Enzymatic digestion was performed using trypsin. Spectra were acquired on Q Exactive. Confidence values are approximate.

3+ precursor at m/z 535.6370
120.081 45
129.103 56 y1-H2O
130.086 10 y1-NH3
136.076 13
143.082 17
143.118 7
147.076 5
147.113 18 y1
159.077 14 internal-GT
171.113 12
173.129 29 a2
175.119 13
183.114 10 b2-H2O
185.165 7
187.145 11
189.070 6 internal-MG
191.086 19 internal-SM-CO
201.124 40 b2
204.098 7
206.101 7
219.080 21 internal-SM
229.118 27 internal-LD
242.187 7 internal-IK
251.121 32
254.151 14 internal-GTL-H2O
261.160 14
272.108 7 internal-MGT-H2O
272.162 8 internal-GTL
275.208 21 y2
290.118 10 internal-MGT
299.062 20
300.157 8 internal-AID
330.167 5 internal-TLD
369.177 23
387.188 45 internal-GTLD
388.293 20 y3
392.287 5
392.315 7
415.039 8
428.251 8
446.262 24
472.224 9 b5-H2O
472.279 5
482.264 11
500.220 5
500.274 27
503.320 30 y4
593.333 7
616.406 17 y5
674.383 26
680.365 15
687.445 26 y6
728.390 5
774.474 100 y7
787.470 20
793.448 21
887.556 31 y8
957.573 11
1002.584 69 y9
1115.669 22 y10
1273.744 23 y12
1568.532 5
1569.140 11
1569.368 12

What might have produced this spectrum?
LSMGTLDISAIDIKK
Confidence: confident
Could also be: none close
Another precursor seems to contribute: MFLSFPTTK (2+), giving y4 446.262, y5 593.333, y6 680.365, y7 793.448